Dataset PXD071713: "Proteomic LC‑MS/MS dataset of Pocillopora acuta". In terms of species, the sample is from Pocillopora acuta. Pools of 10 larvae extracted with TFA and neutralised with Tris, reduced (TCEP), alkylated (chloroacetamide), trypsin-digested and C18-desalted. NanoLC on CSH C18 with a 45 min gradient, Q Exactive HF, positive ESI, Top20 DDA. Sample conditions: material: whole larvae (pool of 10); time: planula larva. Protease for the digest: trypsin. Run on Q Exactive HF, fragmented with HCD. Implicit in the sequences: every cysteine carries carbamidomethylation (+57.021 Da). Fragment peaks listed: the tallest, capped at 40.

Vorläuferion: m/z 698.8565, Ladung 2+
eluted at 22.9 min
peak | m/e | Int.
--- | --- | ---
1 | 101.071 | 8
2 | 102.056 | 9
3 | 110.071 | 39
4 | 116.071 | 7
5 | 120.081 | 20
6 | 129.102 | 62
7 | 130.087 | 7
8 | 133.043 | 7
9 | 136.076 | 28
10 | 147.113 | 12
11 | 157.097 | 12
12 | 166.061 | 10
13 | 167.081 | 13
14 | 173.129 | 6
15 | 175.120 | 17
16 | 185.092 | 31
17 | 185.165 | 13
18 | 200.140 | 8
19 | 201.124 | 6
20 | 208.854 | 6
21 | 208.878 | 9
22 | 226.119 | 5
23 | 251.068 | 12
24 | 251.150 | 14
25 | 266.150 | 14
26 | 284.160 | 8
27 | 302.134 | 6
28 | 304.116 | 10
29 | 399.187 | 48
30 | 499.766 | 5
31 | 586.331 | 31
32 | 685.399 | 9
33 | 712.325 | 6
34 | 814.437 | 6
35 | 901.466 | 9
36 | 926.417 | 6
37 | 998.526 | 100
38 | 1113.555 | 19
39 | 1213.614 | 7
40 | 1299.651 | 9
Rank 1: PSVDPSEVPSVQR (0.99)
Monoisotopic mass: 1395.6994 Da | Error: -0.7 ppm | Intensity explained: 54% | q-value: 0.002 | Neutral mass: 1395.698 Da | Residues whose order the peaks leave open: P9-Q12
Fragment annotation: 101.071 imm. Q, 102.056 imm. E, 157.097 a2+, 167.081 b2-H2O+, 175.120 y1+, 185.092 b2+, 266.150 b3-H2O+, 284.160 b3+, 302.134 int. SVD, 399.187 b4+, 499.766 y9++, 586.331 y5+, 685.399 y6+, 814.437 y7+, 901.466 y8+, 998.526 y9+, 1113.555 y10+, 1299.651 y12+